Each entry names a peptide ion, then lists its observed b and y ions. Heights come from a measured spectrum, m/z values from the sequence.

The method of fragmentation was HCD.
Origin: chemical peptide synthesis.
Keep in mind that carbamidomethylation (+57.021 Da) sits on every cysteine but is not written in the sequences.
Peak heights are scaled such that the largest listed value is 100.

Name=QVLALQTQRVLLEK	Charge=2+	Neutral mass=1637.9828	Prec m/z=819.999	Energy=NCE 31
   mass/charge        rel_int     annotation
     1492.8846             18           b13+
     1411.8632             48           y12+
     1363.8420             26           b12+
     1298.7791             67           y11+
     1250.7579             30           b11+
     1227.7419             46           y10+
     1114.6578             69            y9+
     1038.6055             13            b9+
      986.5993             46            y8+
      885.5516             11            y7+
      706.4352             52          y12++
      649.8932             23          y11++
      502.3235             20            y4+
      412.2554             20            b4+
      389.2395             36            y3+
      341.2183             36            b3+
      276.1554             42            y2+
      228.1343            100            b2+
      147.1128             50            y1+
$$$$

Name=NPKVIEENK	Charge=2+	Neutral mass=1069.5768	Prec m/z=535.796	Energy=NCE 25
   mass/charge        rel_int     annotation
      956.5411              2            y8+
      924.4785             10            b8+
      859.4883             17            y7+
      810.4356             26            b7+
      731.3934             43            y6+
      681.3930             12            b6+
      632.3250             26            y5+
      552.3504              7            b5+
      519.2409              7            y4+
      478.7742             71           y8++
      439.2664             17            b4+
      430.2478            100           y7++
      390.1983             12            y3+
      340.1979             12            b3+
      261.1557             38            y2+
      212.1030              5            b2+
      147.1128             12            y1+
$$$$

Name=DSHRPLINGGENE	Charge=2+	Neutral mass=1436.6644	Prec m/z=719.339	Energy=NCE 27
   mass/charge        rel_int     annotation
     1290.6185              3           b12+
     1176.5756             45           b11+
     1098.5538             15           y10+
     1047.5330             18           b10+
      990.5115             15            b9+
      942.4527             40            y9+
      933.4901             45            b8+
      819.4471             79            b7+
      732.3159              9            y7+
      706.3631             31            b6+
      661.8260             24          y12++
      645.8129             87          b12++
      619.2318             27            y6+
      618.3100             36          y11++
      593.2791              3            b5+
      588.7914             86          b11++
      524.2701             23          b10++
      505.1889             14            y5+
      496.2263            100            b4+
      495.7594             13           b9++
      467.2487             15           b8++
      448.1674              5            y4+
      410.2272              4           b7++
      391.1460              6            y3+
      353.6852              4           b6++
      340.1252             17            b3+
      262.1034             56            y2+
      203.0663              4            b2+
      148.0604             15            y1+
$$$$

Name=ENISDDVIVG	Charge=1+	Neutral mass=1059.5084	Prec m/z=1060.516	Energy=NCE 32
   mass/charge        rel_int     annotation
      985.4836              5            b9+
      886.4153             15            b8+
      773.3312             85            b7+
      674.2628             48            b6+
      559.2358              8            b5+
      444.2089             14            b4+
      357.1768             60            b3+
      244.0928            100            b2+
$$$$

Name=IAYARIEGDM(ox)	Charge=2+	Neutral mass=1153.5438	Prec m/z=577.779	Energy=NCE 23
   mass/charge        rel_int     annotation
     1041.4669             33            y9+
      989.5051             26            b9+
      970.4299            100            y8+
      874.4781              9            b8+
      817.4567             46            b7+
      807.3665             29            y7+
      736.3294             14            y6+
      688.4141             16            b6+
      580.2283              9            y5+
      575.3300             12            b5+
      521.2371             11           y9++
      495.2562              7           b9++
      485.7186             63           y8++
      467.1442             12            y4+
      419.2289              4            b4+
      348.1918             15            b3+
      338.1017             46            y3+
      281.0802             14            y2+
      185.1284             78            b2+
      166.0532             44            y1+
$$$$

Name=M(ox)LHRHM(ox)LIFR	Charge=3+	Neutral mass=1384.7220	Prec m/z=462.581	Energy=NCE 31
   mass/charge        rel_int     annotation
      832.4498              6            y6+
      695.3909              5            y5+
      691.3457              5            b5+
      619.8506             17           y9++
      563.3085            100           y8++
      554.2867              9            b4+
      548.3555             37            y4+
      494.7791             33           y7++
      476.2362              6           b7++
      435.2714             29            y3+
      419.6942              6           b6++
      416.7285             10           y6++
      398.1856              5            b3+
      346.1765             10           b5++
      322.1874             13            y2+
      277.6470              2           b4++
      261.1267              5            b2+
      175.1190             22            y1+
$$$$

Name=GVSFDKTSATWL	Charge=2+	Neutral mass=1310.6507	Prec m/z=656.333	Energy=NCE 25
   mass/charge        rel_int     annotation
     1180.5634             14           b11+
     1155.5681             29           y10+
     1068.5360             13            y9+
      994.4840            100           b10+
      921.4677             15            y8+
      893.4363             23            b9+
      822.3992              5            b8+
      806.4407              5            y7+
      735.3672              5            b7+
      678.3457              1            y6+
      627.8219              1          y11++
      590.7853              9          b11++
      578.2877              4          y10++
      577.2980              6            y5+
      506.2245              3            b5+
      497.7456              5          b10++
      490.2660              3            y4+
      419.2289              7            y3+
      391.1976              2            b4+
      318.1812             52            y2+
      244.1292             11            b3+
      157.0972             17            b2+
      132.1019             11            y1+
$$$$

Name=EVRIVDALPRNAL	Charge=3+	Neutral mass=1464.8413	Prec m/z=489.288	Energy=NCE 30
   mass/charge        rel_int     annotation
      896.5200              3            b8+
      869.4839              3            y8+
      783.4359             43            b7+
      754.4570              2            y7+
      712.3988             21            b6+
      683.4199              3            y6+
      667.8806              6          b12++
      632.3621              5          b11++
      619.3724              1          y11++
      597.3719              2            b5+
      570.3358            100            y5+
      498.3035              2            b4+
      473.2831              2            y4+
      392.2216              2           b7++
      385.2194              2            b3+
      356.7030              2           b6++
      285.6715             11           y5++
      229.1183              2            b2+
      203.1390              2            y2+
      132.1019             18            y1+
$$$$

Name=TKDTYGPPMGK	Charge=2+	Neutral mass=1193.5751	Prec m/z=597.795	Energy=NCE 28
   mass/charge        rel_int     annotation
     1048.4768              4           b10+
      991.4553              6            b9+
      965.4397            100            y9+
      860.4149              2            b8+
      850.4128             27            y8+
      763.3621              2            b7+
      749.3651             24            y7+
      666.3093              6            b6+
      609.2878              9            b5+
      586.3018             43            y6+
      547.2710             20          y10++
      529.2803             27            y5+
      446.2245              7            b4+
      432.2275              7            y4+
      345.1768             15            b3+
      335.1747              2            y3+
      230.1499             34            b2+
      204.1343             13            y2+
      147.1128              4            y1+
$$$$

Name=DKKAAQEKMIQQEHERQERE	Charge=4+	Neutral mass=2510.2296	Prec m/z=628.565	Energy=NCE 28
   mass/charge        rel_int     annotation
      935.4472              4          y14++
      899.4945              2            b8+
      870.9260              6          y13++
      806.8785             33          y12++
      771.3995              4            b7+
      756.7098            100         y18+++
      741.3582             27          y11++
      714.0115             53         y17+++
      690.3325             18         y16+++
      684.8162             20          y10++
      666.6534              2         y15+++
      620.7869              8           y9++
      580.9531              8         y13+++
      572.3132              6          b10++
      538.2547              6         y12+++
      515.7711             12           b9++
      492.2363              8           y7++
      450.2509             10           b8++
      443.2613              2            b4+
      372.2242              4            b3+
      359.1855              2           y5++
      304.1616              2            y2+
      244.1292             14            b2+
      148.0604              8            y1+
$$$$

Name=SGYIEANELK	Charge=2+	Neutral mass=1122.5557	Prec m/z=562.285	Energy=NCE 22
   mass/charge        rel_int     annotation
     1036.5310              2            y9+
      979.5095              7            y8+
      977.4575              2            b9+
      864.3734              2            b8+
      816.4462             69            y7+
      703.3621            100            y6+
      621.2878              3            b6+
      574.3195             34            y5+
      550.2507             10            b5+
      518.7691              2           y9++
      503.2824             10            y4+
      490.2584             37           y8++
      421.2082             23            b4+
      408.7267              7           y7++
      389.2395              2            y3+
      308.1241             78            b3+
      260.1969              7            y2+
      147.1128              7            y1+
      145.0608              6            b2+
$$$$

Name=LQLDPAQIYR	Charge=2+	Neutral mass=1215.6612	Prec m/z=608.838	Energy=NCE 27
   mass/charge        rel_int     annotation
     1103.5844              3            y9+
      975.5258             69            y8+
      879.4935              1            b8+
      862.4418             33            y7+
      747.4148            100            y6+
      650.3621              3            y5+
      579.3250              3            y4+
      552.2958              1           y9++
      470.2609              6            b4+
      451.2664              5            y3+
      431.7245              1           y7++
      374.2110              8           y6++
      355.2340              7            b3+
      338.1823              4            y2+
      242.1499             72            b2+
      175.1190              3            y1+
$$$$

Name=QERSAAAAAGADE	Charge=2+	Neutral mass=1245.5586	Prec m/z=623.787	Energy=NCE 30
   mass/charge        rel_int     annotation
     1099.5127             12           b12+
      989.4647              2           y11+
      984.4857             50           b11+
      913.4486             39           b10+
      856.4272             62            b9+
      785.3900             79            b8+
      714.3529             46            b7+
      675.2944              2            y8+
      643.3158             15            b6+
      604.2573              3            y7+
      572.2787              7            b5+
      550.2599              6          b12++
      533.2202              8            y6+
      501.2416              2            b4+
      492.7465              5          b11++
      462.1831             23            y5+
      457.2279             54          b10++
      428.7172             34           b9++
      414.2096              2            b3+
      393.1987             58           b8++
      391.1460             19            y4+
      357.6801             21           b7++
      334.1245             11            y3+
      322.1616              1           b6++
      263.0874            100            y2+
      148.0604             27            y1+
$$$$

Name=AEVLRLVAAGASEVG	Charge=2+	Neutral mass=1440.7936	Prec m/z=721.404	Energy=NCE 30
   mass/charge        rel_int     annotation
     1267.7004            100           b13+
     1241.7212              3           y13+
     1142.6528              3           y12+
     1138.6578             26           b12+
     1051.6259             66           b11+
     1029.5687              3           y11+
      980.5887             36           b10+
      923.5673             75            b9+
      852.5302             71            b8+
      781.4930             94            b7+
      682.4246             13            b6+
      661.3151              6            y8+
      634.3539              4          b13++
      590.2780              5            y7+
      569.8326             12          b12++
      569.3406             13            b5+
      526.3166             24          b11++
      519.2409              4            y6+
      490.7980             45          b10++
      462.2873             16           b9++
      426.7687             11           b8++
      413.2395              2            b4+
      391.2502              4           b7++
      391.1823              5            y4+
      304.1503              6            y3+
      300.1554             11            b3+
      201.0870             22            b2+
      175.1077             51            y2+
$$$$